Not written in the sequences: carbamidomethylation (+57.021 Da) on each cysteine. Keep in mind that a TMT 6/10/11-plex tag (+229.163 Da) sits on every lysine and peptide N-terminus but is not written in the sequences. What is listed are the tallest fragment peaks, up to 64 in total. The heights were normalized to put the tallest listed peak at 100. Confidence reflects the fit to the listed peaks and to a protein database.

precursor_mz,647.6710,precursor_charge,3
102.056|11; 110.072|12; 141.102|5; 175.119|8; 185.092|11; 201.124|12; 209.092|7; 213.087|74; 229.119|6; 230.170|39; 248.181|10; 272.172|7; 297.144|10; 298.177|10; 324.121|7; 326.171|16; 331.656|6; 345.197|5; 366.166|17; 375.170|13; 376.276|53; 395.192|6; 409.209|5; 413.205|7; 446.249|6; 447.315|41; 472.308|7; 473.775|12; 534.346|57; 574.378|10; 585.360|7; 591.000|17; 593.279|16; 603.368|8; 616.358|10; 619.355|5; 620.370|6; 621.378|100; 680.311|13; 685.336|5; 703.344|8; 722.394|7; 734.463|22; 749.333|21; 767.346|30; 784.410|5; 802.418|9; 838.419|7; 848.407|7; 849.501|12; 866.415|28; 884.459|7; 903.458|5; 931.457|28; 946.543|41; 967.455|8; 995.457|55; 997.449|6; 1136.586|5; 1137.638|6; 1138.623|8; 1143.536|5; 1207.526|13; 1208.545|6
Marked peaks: 376.276 (y1 +K), 447.315 (y2 +A), 534.346 (y3 +S), 621.378 (y4 +S), 734.463 (y5 +I), 946.543 (y7 +PD), 473.775 (y7^2), 345.197 (b1 +D), 446.249 (b2 +T), 593.279 (b3 +M[Oxidation]), 680.311 (b4 +S), 767.346 (b5 +S), 866.415 (b6 +V), 995.457 (b7 +E), 603.368 (y4-18), 703.344 (b5-64), 749.333 (b5-18), 802.418 (b6-64), 848.407 (b6-18), 931.457 (b7-64), 1143.536 (b9-64), 838.419 (a6), 185.092 (internal-PD-28), 201.124 (internal-IS), 213.087 (internal-PD), 229.119 (internal-VE), 326.171 (internal-VEP), 413.205 (internal-SVEP), 102.056 (imm E), 230.170 (cleaved tag)
Candidate: DTM[Oxidation]SSVEPDISSAK
Estimated confidence: firm, 99%
Next best: none found
Bond coverage: 12 of 13; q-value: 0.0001; Protein match: Microtubule-associated protein 4 (Map4, Q5M7W5); Residues: 320-333; Measured neutral mass: 1939.991 Da

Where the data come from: This one is from Rattus norvegicus. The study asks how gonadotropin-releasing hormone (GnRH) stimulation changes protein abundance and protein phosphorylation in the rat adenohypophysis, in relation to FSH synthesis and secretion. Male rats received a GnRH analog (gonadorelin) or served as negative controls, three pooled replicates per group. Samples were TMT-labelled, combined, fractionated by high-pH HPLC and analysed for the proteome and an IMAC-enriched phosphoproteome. The sample was digested using trypsin. Acquisition details: instrument Q Exactive HF, fragmentation HCD.